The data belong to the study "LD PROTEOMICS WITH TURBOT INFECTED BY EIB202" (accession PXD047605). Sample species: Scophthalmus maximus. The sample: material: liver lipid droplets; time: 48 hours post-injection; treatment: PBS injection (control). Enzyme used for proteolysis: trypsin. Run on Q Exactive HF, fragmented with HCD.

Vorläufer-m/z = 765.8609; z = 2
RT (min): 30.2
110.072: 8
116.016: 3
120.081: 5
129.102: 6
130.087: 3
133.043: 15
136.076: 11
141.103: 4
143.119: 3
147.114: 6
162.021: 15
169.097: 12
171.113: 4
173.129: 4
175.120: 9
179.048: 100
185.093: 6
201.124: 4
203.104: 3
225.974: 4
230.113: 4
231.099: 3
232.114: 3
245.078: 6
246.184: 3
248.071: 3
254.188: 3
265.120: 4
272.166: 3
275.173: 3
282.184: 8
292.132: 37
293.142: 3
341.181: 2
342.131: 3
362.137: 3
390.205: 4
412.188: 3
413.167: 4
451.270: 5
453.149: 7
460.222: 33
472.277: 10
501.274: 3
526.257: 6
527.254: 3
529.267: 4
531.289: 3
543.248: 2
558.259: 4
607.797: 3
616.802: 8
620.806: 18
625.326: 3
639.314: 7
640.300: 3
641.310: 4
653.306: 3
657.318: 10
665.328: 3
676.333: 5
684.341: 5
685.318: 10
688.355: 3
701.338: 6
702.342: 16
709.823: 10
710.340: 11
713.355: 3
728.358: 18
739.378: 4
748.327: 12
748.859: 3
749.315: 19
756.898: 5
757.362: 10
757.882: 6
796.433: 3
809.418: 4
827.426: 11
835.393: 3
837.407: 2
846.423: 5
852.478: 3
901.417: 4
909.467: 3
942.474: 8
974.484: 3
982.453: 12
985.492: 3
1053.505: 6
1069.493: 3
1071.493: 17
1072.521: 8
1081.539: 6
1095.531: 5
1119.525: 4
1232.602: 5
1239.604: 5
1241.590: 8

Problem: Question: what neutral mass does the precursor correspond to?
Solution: The m/z less the proton mass (1.00728), all multiplied by 2, is 1529.707 Da.

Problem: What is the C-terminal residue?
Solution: The residue is cysteine (C).

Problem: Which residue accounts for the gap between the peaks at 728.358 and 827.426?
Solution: The peaks are 99.068 apart, matching valine (V) with residue mass 99.068.

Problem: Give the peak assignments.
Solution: 179.048 [y1]; 292.132 [y2]; 460.222 [y4]; 728.358 [b8]; 1071.493 [b11]; 133.043 [C(cam) immonium]; 710.340 [b8-H2O]; 827.426 [b9]; 657.318 [b7]; 282.184 [int. PAI]; 639.314 [b7-H2O]; 413.167 [int. DEPA]; 529.267 [b6]; 809.418 [b9-H2O]; 171.113 [b2]; 640.300 [b7-NH3]; 342.131 [int. DEP]; 143.119 [a2]

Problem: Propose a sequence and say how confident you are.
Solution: AVTEGAQAVDEPAIC(cam) 99%

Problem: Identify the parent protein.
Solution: NADH-ubiquinone oxidoreductase 75 kDa subunit, mitochondrial (SMAX5B_018658, A0A2U9CBK1), residues 672 to 686 (not unique: other genes encoding it, 1).

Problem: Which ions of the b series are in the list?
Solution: b2, b6, b7, b8, b9 and b11.

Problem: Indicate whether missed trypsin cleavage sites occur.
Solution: None were missed.

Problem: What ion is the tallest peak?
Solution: It is y1 at m/z 179.048: the last residue (C), charge 1+.